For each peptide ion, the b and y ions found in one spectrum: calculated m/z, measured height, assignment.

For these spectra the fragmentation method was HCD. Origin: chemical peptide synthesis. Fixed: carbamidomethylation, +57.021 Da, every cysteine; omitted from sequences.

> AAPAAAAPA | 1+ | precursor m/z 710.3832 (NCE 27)
peak 187.108 I=2 = y(2)+ / peak 240.134 I=14 = b(3)+ /
peak 258.145 I=23 = y(3)+ / peak 311.171 I=25 = b(4)+ /
peak 329.182 I=12 = y(4)+ / peak 382.208 I=44 = b(5)+ /
peak 400.219 I=3 = y(5)+ / peak 453.246 I=100 = b(6)+ /
peak 524.283 I=9 = b(7)+ / peak 568.309 I=6 = y(7)+ /
peak 621.336 I=9 = b(8)+

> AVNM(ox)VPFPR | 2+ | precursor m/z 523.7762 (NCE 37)
peak 171.113 I=9 = b(2)+ / peak 175.119 I=6 = y(1)+ /
peak 258.650 I=3 = y(4)++ / peak 272.172 I=11 = y(2)+ /
peak 285.156 I=15 = b(3)+ / peak 419.240 I=5 = y(3)+ /
peak 432.191 I=9 = b(4)+ / peak 516.293 I=100 = y(4)+ /
peak 615.361 I=25 = y(5)+ / peak 762.397 I=7 = y(6)+ /
peak 876.440 I=14 = y(7)+

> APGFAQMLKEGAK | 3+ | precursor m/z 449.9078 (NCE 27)
peak 147.113 I=7 = y(1)+ / peak 169.097 I=10 = b(2)+ /
peak 275.171 I=5 = y(3)+ / peak 373.187 I=5 = b(4)+ /
peak 404.214 I=7 = y(4)+ / peak 452.750 I=5 = y(8)++ /
peak 488.268 I=17 = y(9)++ / peak 532.309 I=12 = y(5)+ /
peak 561.802 I=15 = y(10)++ / peak 590.313 I=100 = y(11)++ /
peak 638.840 I=37 = y(12)++ / peak 645.393 I=10 = y(6)+ /
peak 776.433 I=12 = y(7)+ / peak 904.492 I=5 = y(8)+ /
peak 975.529 I=5 = y(9)+

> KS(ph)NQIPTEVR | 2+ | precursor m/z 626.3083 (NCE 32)
peak 175.119 I=13 = y(1)+ / peak 274.187 I=10 = y(2)+ /
peak 296.101 I=4 = b(2)+ / peak 301.169 I=1 = y(5)++ /
peak 403.230 I=2 = y(3)+ / peak 504.278 I=3 = y(4)+ /
peak 601.330 I=100 = y(5)+ / peak 651.286 I=3 = b(5)+ /
peak 714.414 I=20 = y(6)+ / peak 842.473 I=8 = y(7)+ /
peak 956.516 I=34 = y(8)+ / peak 1123.514 I=4 = y(9)+

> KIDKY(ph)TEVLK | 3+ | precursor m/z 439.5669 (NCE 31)
peak 147.113 I=90 = y(1)+ / peak 242.186 I=11 = b(2)+ /
peak 260.197 I=44 = y(2)+ / peak 357.213 I=8 = b(3)+ /
peak 359.265 I=19 = y(3)+ / peak 364.673 I=3 = b(5)++ /
peak 415.196 I=3 = b(6)++ / peak 479.718 I=19 = b(7)++ /
peak 480.744 I=51 = y(7)++ / peak 485.308 I=5 = b(4)+ /
peak 488.308 I=12 = y(4)+ / peak 529.252 I=26 = b(8)++ /
peak 538.257 I=100 = y(8)++ / peak 585.794 I=16 = b(9)++ /
peak 589.356 I=19 = y(5)+ / peak 594.799 I=99 = y(9)++ /
peak 728.338 I=3 = b(5)+ / peak 829.386 I=1 = b(6)+ /
peak 832.385 I=27 = y(6)+ / peak 958.428 I=21 = b(7)+ /
peak 960.480 I=7 = y(7)+ / peak 1057.497 I=18 = b(8)+ /
peak 1075.507 I=10 = y(8)+

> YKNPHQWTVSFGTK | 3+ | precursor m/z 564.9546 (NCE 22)
peak 136.074 I=19 = imm(Y) / peak 147.113 I=4 = y(1)+ /
peak 292.166 I=36 = b(2)+ / peak 305.182 I=2 = y(3)+ /
peak 320.664 I=5 = b(5)++ / peak 384.693 I=35 = b(6)++ /
peak 406.208 I=10 = b(3)+ / peak 452.250 I=3 = y(4)+ /
peak 463.243 I=2 = y(8)++ / peak 477.733 I=17 = b(7)++ /
peak 527.272 I=13 = y(9)++ / peak 528.257 I=11 = b(8)++ /
peak 539.282 I=13 = y(5)+ / peak 577.791 I=8 = b(9)++ /
peak 595.801 I=73 = y(10)++ / peak 621.307 I=3 = b(10)++ /
peak 638.351 I=13 = y(6)+ / peak 640.320 I=18 = b(5)+ /
peak 644.328 I=41 = y(11)++ / peak 701.349 I=100 = y(12)++ /
peak 723.352 I=2 = b(12)++ / peak 739.398 I=22 = y(7)+ /
peak 765.397 I=26 = y(13)++ / peak 768.379 I=3 = b(6)+ /
peak 773.875 I=7 = b(13)++ / peak 925.478 I=24 = y(8)+ /
peak 1053.536 I=8 = y(9)+

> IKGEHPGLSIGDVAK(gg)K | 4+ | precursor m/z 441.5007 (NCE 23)
peak 147.113 I=12 = y(1)+ / peak 230.648 I=3 = y(3)++ /
peak 242.186 I=7 = b(2)+ / peak 280.182 I=11 = y(4)++ /
peak 337.695 I=10 = y(5)++ / peak 360.195 I=3 = b(7)++ /
peak 363.873 I=2 = b(11)+++ / peak 366.206 I=6 = y(6)++ /
peak 389.251 I=11 = y(2)+ / peak 400.231 I=15 = y(11)+++ /
peak 402.216 I=7 = b(12)+++ / peak 416.737 I=8 = b(8)++ /
peak 422.748 I=11 = y(7)++ / peak 435.238 I=28 = b(13)+++ /
peak 460.288 I=29 = y(3)+ / peak 466.264 I=2 = y(8)++ /
peak 488.932 I=7 = y(13)+++ / peak 507.939 I=13 = y(14)+++ /
peak 516.795 I=23 = b(10)++ / peak 545.306 I=21 = b(11)++ /
peak 551.317 I=10 = y(10)++ / peak 559.356 I=8 = y(4)+ /
peak 565.309 I=29 = b(5)+ / peak 599.843 I=5 = y(11)++ /
peak 602.820 I=100 = b(12)++ / peak 652.354 I=8 = b(13)++ /
peak 674.383 I=16 = y(5)+ / peak 687.872 I=3 = b(14)++ /
peak 731.405 I=12 = y(6)+ / peak 732.894 I=3 = y(13)++

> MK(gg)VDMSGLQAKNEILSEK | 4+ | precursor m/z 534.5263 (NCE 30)
peak 147.113 I=25 = y(1)+ / peak 238.639 I=7 = y(4)++ /
peak 276.155 I=13 = y(2)+ / peak 294.644 I=6 = b(4)++ /
peak 360.164 I=3 = b(5)++ / peak 363.187 I=50 = y(3)+ /
peak 374.186 I=17 = b(2)+ / peak 416.724 I=5 = y(7)++ /
peak 424.910 I=3 = y(11)+++ / peak 473.254 I=11 = b(3)+ /
peak 476.271 I=75 = y(4)+ / peak 480.772 I=9 = y(8)++ /
peak 516.290 I=33 = y(9)++ / peak 580.320 I=47 = y(10)++ /
peak 588.281 I=47 = b(4)+ / peak 636.862 I=21 = y(11)++ /
peak 652.328 I=4 = b(11)++ / peak 665.372 I=83 = y(12)++ /
peak 668.686 I=5 = y(17)+++ / peak 708.888 I=100 = y(13)++ /
peak 718.398 I=11 = y(6)+ / peak 719.321 I=28 = b(5)+ /
peak 773.871 I=26 = b(13)++ / peak 806.354 I=4 = b(6)+ /
peak 831.922 I=12 = y(15)++ / peak 832.441 I=36 = y(7)+ /
peak 863.375 I=37 = b(7)+ / peak 881.456 I=6 = y(16)++ /
peak 960.536 I=10 = y(8)+ / peak 976.459 I=4 = b(8)+ /
peak 1031.573 I=15 = y(9)+

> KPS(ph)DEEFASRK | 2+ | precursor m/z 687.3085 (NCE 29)
peak 226.155 I=100 = b(2)+ / peak 461.283 I=9 = y(4)+ /
peak 508.180 I=15 = b(4)+ / peak 608.352 I=22 = y(5)+ /
peak 614.256 I=9 = b(10)++ / peak 623.261 I=66 = y(10)++ /
peak 737.394 I=18 = y(6)+ / peak 766.266 I=10 = b(6)+ /
peak 866.437 I=32 = y(7)+ / peak 913.334 I=6 = b(7)+ /
peak 981.464 I=32 = y(8)+ / peak 1148.462 I=40 = y(9)+ /
peak 1245.515 I=6 = y(10)+

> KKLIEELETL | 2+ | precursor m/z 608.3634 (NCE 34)
peak 132.102 I=41 = y(1)+ / peak 233.150 I=100 = y(2)+ /
peak 257.197 I=15 = b(2)+ / peak 362.192 I=2 = y(3)+ /
peak 370.281 I=13 = b(3)+ / peak 371.229 I=4 = b(6)++ /
peak 427.771 I=6 = b(7)++ / peak 483.365 I=16 = b(4)+ /
peak 492.292 I=10 = b(8)++ / peak 542.816 I=11 = b(9)++ /
peak 612.408 I=12 = b(5)+ / peak 741.451 I=20 = b(6)+ /
peak 854.535 I=20 = b(7)+ / peak 983.577 I=33 = b(8)+ /
peak 1084.625 I=8 = b(9)+

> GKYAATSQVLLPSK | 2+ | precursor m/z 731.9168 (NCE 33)
peak 147.113 I=11 = y(1)+ / peak 186.124 I=42 = b(2)+ /
peak 234.145 I=16 = y(2)+ / peak 331.198 I=100 = y(3)+ /
peak 349.187 I=22 = b(3)+ / peak 420.224 I=14 = b(4)+ /
peak 444.282 I=23 = y(4)+ / peak 491.261 I=8 = b(5)+ /
peak 557.366 I=9 = y(5)+ / peak 592.309 I=4 = b(6)+ /
peak 656.434 I=4 = y(6)+ / peak 679.341 I=1 = b(7)+ /
peak 807.400 I=3 = b(8)+ / peak 871.525 I=6 = y(8)+ /
peak 906.468 I=5 = b(9)+ / peak 972.572 I=10 = y(9)+ /
peak 1019.552 I=6 = b(10)+ / peak 1043.609 I=12 = y(10)+ /
peak 1114.647 I=13 = y(11)+ / peak 1132.636 I=7 = b(11)+ /
peak 1277.710 I=9 = y(12)+

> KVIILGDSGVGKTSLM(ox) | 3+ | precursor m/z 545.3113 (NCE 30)
peak 166.053 I=33 = y(1)+ / peak 228.171 I=3 = b(2)+ /
peak 279.137 I=7 = y(2)+ / peak 341.255 I=10 = b(3)+ /
peak 366.169 I=3 = y(3)+ / peak 376.205 I=7 = y(7)++ /
peak 413.755 I=2 = b(8)++ / peak 442.266 I=45 = b(9)++ /
peak 454.339 I=18 = b(4)+ / peak 467.217 I=5 = y(4)+ /
peak 567.423 I=14 = b(5)+ / peak 590.798 I=2 = y(12)++ /
peak 595.312 I=7 = y(5)+ / peak 624.444 I=5 = b(6)+ /
peak 652.333 I=100 = y(6)+ / peak 678.398 I=2 = b(14)++ /
peak 734.940 I=1 = b(15)++ / peak 739.471 I=15 = b(7)+ /
peak 751.402 I=11 = y(7)+ / peak 753.416 I=2 = y(15)++ /
peak 808.423 I=11 = y(8)+ / peak 826.503 I=3 = b(8)+ /
peak 883.525 I=34 = b(9)+ / peak 895.455 I=3 = y(9)+ /
peak 982.593 I=2 = b(10)+ / peak 1067.504 I=1 = y(11)+